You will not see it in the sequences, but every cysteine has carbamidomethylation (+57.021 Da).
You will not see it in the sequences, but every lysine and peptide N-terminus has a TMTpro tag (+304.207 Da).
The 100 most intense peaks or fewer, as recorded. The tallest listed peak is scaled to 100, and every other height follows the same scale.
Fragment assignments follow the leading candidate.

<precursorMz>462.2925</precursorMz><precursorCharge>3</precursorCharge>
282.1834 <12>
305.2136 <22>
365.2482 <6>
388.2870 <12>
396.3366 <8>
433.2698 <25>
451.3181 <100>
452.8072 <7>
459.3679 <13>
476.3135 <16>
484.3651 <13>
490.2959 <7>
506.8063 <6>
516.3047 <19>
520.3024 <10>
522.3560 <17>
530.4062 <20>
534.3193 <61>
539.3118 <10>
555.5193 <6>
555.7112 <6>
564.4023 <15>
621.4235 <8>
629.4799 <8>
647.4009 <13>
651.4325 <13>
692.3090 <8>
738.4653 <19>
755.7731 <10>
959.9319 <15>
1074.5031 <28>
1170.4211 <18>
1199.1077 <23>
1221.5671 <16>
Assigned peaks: 451.3181: y1 +K | 564.4023: y2 +L | 651.4325: y3 +S | 738.4653: y4 +S | 433.2698: b1 +Q | 534.3193: b2 +T | 647.4009: b3 +L | 516.3047: b2-H2O | 305.2136: intact tag
Hits:
  QTLSSLK (confidence 99%)
Modified residues: only the fixed ones
Chemical formula: C49[13C]14H111N11[15N]4O18
Matched intensity: 48%
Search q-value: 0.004
Protein match: N-acylneuraminate cytidylyltransferase (CMAS, Q8NFW8)
Protein's organism: Homo sapiens
Precursor neutral mass: 1383.856 Da

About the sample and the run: The sample is from Homo sapiens. Urea lysis, reduction/alkylation, Lys-C digestion, TMTpro 16-plex labelling, pooling, high-pH reversed-phase fractionation into 24 concatenated fractions; nanoLC C18 120-min gradient, Q Exactive HF-X, top-20 DDA.